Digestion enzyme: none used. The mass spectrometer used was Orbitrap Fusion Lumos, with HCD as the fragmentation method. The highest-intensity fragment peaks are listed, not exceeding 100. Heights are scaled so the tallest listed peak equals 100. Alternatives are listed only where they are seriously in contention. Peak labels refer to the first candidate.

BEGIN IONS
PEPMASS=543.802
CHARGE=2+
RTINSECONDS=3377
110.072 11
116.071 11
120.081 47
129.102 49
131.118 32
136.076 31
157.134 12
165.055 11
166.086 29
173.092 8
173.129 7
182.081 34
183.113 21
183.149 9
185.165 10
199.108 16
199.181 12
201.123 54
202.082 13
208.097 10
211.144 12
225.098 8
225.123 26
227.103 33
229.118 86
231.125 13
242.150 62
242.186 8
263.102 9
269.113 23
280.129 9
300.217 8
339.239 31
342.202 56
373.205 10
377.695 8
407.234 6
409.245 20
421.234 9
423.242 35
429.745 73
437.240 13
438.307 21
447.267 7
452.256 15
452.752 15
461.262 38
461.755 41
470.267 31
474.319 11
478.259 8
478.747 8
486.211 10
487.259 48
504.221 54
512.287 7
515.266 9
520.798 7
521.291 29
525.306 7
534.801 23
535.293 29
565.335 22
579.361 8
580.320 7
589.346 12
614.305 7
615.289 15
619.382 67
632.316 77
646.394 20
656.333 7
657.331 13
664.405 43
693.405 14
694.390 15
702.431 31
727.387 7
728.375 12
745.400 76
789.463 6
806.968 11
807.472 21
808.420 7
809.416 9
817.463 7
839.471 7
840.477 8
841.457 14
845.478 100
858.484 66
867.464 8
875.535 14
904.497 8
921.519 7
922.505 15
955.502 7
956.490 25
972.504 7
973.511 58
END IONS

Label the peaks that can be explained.
166.086	y1
280.129	y2
504.221	y4
632.316	y5
745.400	y6
373.205	y6 2+
858.484	y7
429.745	y7 2+
973.511	y8
487.259	y8 2+
229.118	b2
342.202	b3
807.472	b7
921.519	b8
461.262	b8 2+
263.102	y2-NH3
486.211	y4-H2O
614.305	y5-H2O
615.289	y5-NH3
727.387	y6-H2O
728.375	y6-NH3
840.477	y7-H2O
841.457	y7-NH3
421.234	y7-NH3 2+
955.502	y8-H2O
956.490	y8-NH3
478.259	y8-H2O 2+
478.747	y8-NH3 2+
702.431	b6-H2O
789.463	b7-H2O
904.497	b8-NH3
452.256	b8-H2O 2+
452.752	b8-NH3 2+
201.123	a2
534.801	prec-H2O 2+
535.293	prec-NH3 2+
202.082	internal-SN
225.098	internal-HS
242.186	internal-LK
110.072	imm H
120.081	imm F

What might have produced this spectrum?
LDLLKHSNF
Estimated probability: 99%
Other candidates: none found